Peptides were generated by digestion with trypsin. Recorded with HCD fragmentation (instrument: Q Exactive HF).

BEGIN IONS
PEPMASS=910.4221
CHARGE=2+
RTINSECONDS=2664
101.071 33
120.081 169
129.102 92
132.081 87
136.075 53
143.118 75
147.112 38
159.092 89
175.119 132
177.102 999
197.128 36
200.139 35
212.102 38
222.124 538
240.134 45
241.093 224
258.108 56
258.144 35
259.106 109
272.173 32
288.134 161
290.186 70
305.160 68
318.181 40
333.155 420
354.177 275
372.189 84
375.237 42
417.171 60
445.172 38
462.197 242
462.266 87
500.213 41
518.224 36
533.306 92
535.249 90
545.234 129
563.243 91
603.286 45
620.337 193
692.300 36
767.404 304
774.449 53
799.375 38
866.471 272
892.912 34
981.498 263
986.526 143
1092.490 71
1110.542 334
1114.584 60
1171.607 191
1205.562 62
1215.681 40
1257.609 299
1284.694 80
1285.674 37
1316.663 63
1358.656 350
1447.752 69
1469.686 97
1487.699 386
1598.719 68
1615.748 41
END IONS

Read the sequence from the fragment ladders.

Precursor (2+) at m/z 910.4221: neutral mass 1818.830 Da.

y series, read from the C-terminus, starting from water plus a proton (19.018):
y1 175.119: +156.101 = R
y3 375.237: +200.118 = possibly L/I + S, or T + V (order not shown)
y4 462.266: +87.029 = S
y5 533.306: +71.040 = A
y6 620.337: +87.031 = S
y7 767.404: +147.067 = F
y8 866.471: +99.067 = V
y9 981.498: +115.027 = D
y10 1110.542: +129.044 = E
y11 1257.609: +147.067 = F
y12 1358.656: +101.047 = T
y13 1487.699: +129.043 = E
y14 1615.748: +128.049 = Q
Subtracting the last y ion from MH+: 204.09 = F with the terminal +57.02

For the b series, read from the N-terminus and start from a proton (1.007):
b? 333.155: +332.148 = a gap of unknown composition
b? 462.197: +129.042 = E
b? 563.243: +101.046 = T

Reading, N- to C-terminus: (+57.02)-FQETFEDVFSAS<gap 200.118>R (unresolved stretches are given as masses).

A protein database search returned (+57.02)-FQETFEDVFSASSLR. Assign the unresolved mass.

SL weighs 200.116, for the gap of 200.118.
Its calculated mass is 1818.842 Da, and the precursor gives 1818.830.

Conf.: 85%
What each peak is:
- 175.119: y1
- 375.237: y3
- 462.266: y4
- 533.306: y5
- 620.337: y6
- 767.404: y7
- 866.471: y8
- 981.498: y9
- 1110.542: y10
- 1257.609: y11
- 1358.656: y12
- 1487.699: y13
- 1615.748: y14
- 333.155: b2
- 462.197: b3
- 563.243: b4
- 1469.686: y13-H2O
- 1598.719: y14-NH3
- 799.375: y14-H2O^2
- 445.172: b3-NH3
- 545.234: b4-H2O
- 692.300: b5-H2O
- 177.102: a1
- 305.160: a2
- 535.249: a4
- 258.108: internal-QE
- 101.071: Q immonium
- 120.081: F immonium